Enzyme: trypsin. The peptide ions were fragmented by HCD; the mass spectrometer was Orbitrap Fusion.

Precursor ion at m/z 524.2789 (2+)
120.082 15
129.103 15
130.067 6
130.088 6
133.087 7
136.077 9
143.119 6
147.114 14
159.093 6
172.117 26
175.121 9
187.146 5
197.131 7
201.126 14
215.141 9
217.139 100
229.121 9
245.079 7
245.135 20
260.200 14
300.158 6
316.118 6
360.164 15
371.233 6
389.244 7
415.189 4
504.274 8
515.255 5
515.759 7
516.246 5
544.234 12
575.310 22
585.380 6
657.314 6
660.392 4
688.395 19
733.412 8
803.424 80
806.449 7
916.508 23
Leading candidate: MLDIADELK
ID confidence: 99%
Share of listed intensity explained: 71%; Bonds covered: 8 of 8; Observed mass: 1046.543 Da
Peaks accounted for: y1-18 (129.103), y1-17 (130.088), y1 (147.114), int(LD-28) (201.126), a2 (217.139), int(LD) (229.121), int(DE) (245.079), b2 (245.135), y2 (260.200), int(DIA) (300.158), int(ADE) (316.118), b3 (360.164), y3-18 (371.233), y3 (389.244), int(DIAD) (415.189), y4 (504.274), y5 (575.310), y6 (688.395), y7 (803.424), y8 (916.508)